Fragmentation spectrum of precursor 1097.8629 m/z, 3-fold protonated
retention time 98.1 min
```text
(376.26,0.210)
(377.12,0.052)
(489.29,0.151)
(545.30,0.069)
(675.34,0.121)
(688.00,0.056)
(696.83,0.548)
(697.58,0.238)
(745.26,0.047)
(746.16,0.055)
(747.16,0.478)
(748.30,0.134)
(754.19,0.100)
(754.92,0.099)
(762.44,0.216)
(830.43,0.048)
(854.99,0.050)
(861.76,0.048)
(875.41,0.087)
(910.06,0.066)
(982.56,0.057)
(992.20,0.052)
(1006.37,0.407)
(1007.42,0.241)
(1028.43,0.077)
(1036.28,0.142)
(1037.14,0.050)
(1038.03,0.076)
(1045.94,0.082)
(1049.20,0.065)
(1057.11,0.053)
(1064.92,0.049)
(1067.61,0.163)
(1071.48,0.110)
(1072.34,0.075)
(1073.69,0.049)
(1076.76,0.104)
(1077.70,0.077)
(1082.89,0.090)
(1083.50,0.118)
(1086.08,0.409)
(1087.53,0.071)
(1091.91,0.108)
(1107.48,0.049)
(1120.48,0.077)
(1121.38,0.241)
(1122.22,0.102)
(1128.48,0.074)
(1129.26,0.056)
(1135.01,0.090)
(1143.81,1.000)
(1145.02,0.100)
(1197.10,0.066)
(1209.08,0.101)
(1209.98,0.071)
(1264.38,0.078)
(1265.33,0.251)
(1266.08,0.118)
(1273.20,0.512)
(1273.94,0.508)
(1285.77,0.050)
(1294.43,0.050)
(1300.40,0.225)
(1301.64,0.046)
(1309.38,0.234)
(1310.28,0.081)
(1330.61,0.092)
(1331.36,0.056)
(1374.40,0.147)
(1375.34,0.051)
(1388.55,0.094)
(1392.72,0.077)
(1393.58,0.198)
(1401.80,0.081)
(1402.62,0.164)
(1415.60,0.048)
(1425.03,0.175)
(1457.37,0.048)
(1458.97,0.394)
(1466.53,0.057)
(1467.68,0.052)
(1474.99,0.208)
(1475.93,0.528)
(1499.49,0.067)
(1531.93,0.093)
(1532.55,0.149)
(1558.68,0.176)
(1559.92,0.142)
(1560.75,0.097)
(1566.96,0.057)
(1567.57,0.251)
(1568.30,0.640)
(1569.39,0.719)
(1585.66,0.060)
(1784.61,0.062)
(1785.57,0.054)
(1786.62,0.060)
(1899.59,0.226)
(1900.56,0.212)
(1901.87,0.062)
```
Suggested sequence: (+229.16)-LTTSDC(+57.02)EC(+57.02)LFQAEDRDDMLSWIK(+229.16) 99%
Mods: a TMT 6/10/11-plex tag on the N-terminus, carbamidomethylation on C6, carbamidomethylation on C8 and a TMT 6/10/11-plex tag on K23 | Molecular formula: C135[13C]8H225N33[15N]2O47S3 | Calculated monoisotopic mass: 3290.5663 Da | Error: +0.2 ppm | Matched intensity: 55% | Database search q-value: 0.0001 | Source protein: Rho GTPase-activating protein 21 (Arhgap21, Q6DFV3) | Precursor neutral mass: 3290.567 Da | Residues whose order the peaks leave open: C6-E7, C8-L9, F10-E13
Explained peaks: 376.26 y1, 377.12 y1 M+1, 489.29 y2, 545.30 b3, 675.34 y3, 696.83 y9 2+, 747.16 b5, 748.30 b5 M+1, 754.19 y10 2+, 762.44 y4, 875.41 y5, 1006.37 y6, 1007.42 y6 M+1, 1028.43 b15 2+, 1036.28 b7, 1037.14 b7 M+1, 1076.76 b16-H2O 2+, 1086.08 b16 2+, 1091.91 p-H2O 3+, 1121.38 y7, 1122.22 y7 M+1, 1128.48 y16 2+, 1143.81 b17 2+, 1209.08 b18 2+, 1265.33 b19 2+, 1273.20 y18 2+, 1300.40 b20-NH3 2+ or b20-H2O 2+, 1309.38 b9, 1310.28 b9 M+1, 1330.61 y19 2+, 1374.40 y20 2+ or y9-H2O, 1393.58 b21-NH3 2+ or b21-H2O 2+, 1401.80 b21 2+, 1415.60 y21-H2O 2+, 1425.03 y21 2+, 1458.97 b22 2+, 1474.99 y22 2+, 1784.61 b13, 1785.57 b13 M+1, 1899.59 b14, 1900.56 b14 M+1

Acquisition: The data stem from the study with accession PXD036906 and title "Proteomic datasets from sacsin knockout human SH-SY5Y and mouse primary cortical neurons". The sample was obtained from Mus musculus. Proteins were subjected to digestion with trypsin. Acquired with CID fragmentation. Fragment tolerance: 0.5 m/z.